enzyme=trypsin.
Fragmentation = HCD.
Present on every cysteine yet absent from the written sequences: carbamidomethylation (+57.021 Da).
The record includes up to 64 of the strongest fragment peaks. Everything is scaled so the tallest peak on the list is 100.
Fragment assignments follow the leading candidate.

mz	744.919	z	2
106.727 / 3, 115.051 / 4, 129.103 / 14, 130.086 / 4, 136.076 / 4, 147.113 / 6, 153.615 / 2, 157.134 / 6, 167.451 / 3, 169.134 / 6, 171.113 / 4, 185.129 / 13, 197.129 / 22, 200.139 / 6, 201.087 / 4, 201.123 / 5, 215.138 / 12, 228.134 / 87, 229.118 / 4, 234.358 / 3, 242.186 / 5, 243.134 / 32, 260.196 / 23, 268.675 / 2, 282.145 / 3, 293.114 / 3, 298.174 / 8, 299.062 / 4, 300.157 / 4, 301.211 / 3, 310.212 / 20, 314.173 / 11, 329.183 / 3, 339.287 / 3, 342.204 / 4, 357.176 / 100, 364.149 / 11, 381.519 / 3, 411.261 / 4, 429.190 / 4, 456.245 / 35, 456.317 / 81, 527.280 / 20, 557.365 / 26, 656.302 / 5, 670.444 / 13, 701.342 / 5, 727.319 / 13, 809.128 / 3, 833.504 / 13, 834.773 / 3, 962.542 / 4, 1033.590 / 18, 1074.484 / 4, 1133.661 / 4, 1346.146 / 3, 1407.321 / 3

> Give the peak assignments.
b1 115.051, y1-H2O 129.103, y1-NH3 130.086, imm Y 136.076, y1 147.113, int. PV-CO 169.134, int. VA 171.113, int. PV 197.129, a2 200.139, int. AE 201.087, int. EV-CO 201.123, int. LT 215.138, b2 228.134, int. EV 229.118, y2-H2O 242.186, int. LE 243.134, y2 260.196, int. EVA-H2O 282.145, int. EY 293.114, int. TPV 298.174, int. EVA 300.157, int. PVL 310.212, a3 329.183, int. LEV 342.204, b3 357.176, int. AEY 364.149, int. LTPV 411.261, b4 456.245, y4 456.317, b5 527.280, y5 557.365, y6 670.444, y7 833.504, y9 1033.590

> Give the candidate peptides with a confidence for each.
1. (+43.01)-ALEVAEYLTPVLK (0.99)